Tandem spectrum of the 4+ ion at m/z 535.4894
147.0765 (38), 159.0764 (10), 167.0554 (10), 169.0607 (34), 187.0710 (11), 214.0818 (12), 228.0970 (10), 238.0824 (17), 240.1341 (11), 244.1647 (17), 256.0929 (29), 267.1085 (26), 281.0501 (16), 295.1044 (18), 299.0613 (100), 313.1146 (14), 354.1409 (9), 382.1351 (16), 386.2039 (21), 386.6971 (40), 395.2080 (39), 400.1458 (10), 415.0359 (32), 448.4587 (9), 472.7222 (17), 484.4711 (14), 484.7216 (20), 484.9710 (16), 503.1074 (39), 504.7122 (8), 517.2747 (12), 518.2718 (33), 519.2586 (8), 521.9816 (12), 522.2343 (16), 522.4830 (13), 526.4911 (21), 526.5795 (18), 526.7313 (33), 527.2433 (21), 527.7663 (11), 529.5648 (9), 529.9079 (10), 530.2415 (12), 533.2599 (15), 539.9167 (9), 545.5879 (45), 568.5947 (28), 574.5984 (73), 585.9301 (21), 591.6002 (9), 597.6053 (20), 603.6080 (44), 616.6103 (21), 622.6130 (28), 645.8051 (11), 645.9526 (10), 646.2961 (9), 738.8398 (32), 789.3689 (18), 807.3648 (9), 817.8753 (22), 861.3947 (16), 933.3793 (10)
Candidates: {"EGSGSSGTGEQ[Deamidated]KEDQKEEKQ": "likely", "EGSGSSGTGEQKEDQ[Deamidated]KEEKQ": "unlikely"}
From protein: Stress-70 protein, mitochondrial (HSPA9, P38646); Position in protein: 660-679; Organism: Homo sapiens; Precursor neutral mass: 2137.928 Da
Ion assignments (first sequence): [(147.0765, "y1"), (533.2599, "y4"), (395.2080, "y6(2+)"), (645.8051, "y10(2+)"), (738.8398, "y12(2+)"), (789.3689, "y13(2+)"), (526.5795, "y13(3+)"), (817.8753, "y14(2+)"), (545.5879, "y14(3+)"), (861.3947, "y15(2+)"), (574.5984, "y15(3+)"), (603.6080, "y16(3+)"), (622.6130, "y17(3+)"), (187.0710, "b2"), (386.2039, "y3-H2O"), (386.6971, "y6-NH3(2+)"), (169.0607, "b2-H2O"), (256.0929, "b3-H2O"), (313.1146, "b4-H2O"), (400.1458, "b5-H2O"), (159.0764, "a2")]

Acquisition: The sample derives from Homo sapiens. Conditions of this sample: material: glioblastoma cell line cells. Fragmentation type: HCD.